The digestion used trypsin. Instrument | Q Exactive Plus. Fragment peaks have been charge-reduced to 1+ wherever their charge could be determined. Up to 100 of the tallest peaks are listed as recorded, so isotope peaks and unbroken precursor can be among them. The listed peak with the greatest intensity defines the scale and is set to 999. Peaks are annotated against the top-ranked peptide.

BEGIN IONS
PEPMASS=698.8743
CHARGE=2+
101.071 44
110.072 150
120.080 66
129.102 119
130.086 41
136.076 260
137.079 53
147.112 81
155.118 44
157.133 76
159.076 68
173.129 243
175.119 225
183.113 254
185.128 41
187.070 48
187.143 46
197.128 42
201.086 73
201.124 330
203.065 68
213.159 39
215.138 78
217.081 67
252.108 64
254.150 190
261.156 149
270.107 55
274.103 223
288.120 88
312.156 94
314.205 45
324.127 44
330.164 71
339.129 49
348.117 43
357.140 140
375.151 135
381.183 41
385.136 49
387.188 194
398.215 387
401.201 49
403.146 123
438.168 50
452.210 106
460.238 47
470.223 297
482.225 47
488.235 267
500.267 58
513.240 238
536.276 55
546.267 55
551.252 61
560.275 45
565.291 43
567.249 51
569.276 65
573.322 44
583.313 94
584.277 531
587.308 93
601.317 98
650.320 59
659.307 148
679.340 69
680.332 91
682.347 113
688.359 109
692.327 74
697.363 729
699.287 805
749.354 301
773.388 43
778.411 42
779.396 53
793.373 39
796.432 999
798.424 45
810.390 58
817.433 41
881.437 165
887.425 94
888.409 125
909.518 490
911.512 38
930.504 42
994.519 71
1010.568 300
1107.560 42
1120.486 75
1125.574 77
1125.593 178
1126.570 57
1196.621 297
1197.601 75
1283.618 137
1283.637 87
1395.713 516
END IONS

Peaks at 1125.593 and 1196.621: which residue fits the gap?
Measured gap 71.028 versus residue mass 71.037: a match to alanine (A).

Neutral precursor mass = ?
The neutral mass is 1395.734 Da, from (m/z − 1.00728) × 2.

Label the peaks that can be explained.
147.11 = y1 +K | 261.16 = y2 +N | 398.22 = y3 +H | 513.24 = y4 +D | 584.28 = y5 +A | 796.43 = y7 +VI | 909.52 = y8 +L | 1010.57 = y9 +T | 1125.59 = y10 +D | 1196.62 = y11 +A | 201.12 = b2 +LS | 387.19 = b4 +AD | 488.24 = b5 +T | 601.32 = b6 +L | 129.10 = y1-H2O | 130.09 = y1-NH3 | 381.18 = y3-NH3 | 567.25 = y5-NH3 | 680.33 = y6-NH3 | 778.41 = y7-H2O | 779.40 = y7-NH3 | 183.11 = b2-H2O | 254.15 = b3-H2O | 470.22 = b5-H2O | 583.31 = b6-H2O | 173.13 = a2 | 460.24 = a5 | 573.32 = a6 | 157.13 = int IA-CO | 159.08 = int SA | 185.13 = int IA | 187.07 = int AD | 187.14 = int TL-CO | 197.13 = int TL-H2O | 213.16 = int LV | 215.14 = int TL | 217.08 = int DT | 252.11 = int HN | 270.11 = int ADT-H2O | 274.10 = int SAD | 288.12 = int ADT | 312.16 = int DTL-H2O | 314.21 = int TLV | 330.16 = int DTL | 375.15 = int SADT | 401.20 = int ADTL | 110.07 = imm H

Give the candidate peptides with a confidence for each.
LSADTLVIADHNK - secure

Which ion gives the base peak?
mz=796.432; ion=y7; description=the last 7 residues (VIADHNK), charge 1+

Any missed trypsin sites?
There are none.

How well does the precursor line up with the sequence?
Since the calculated m/z is 698.8752, the error works out to -1.2 ppm.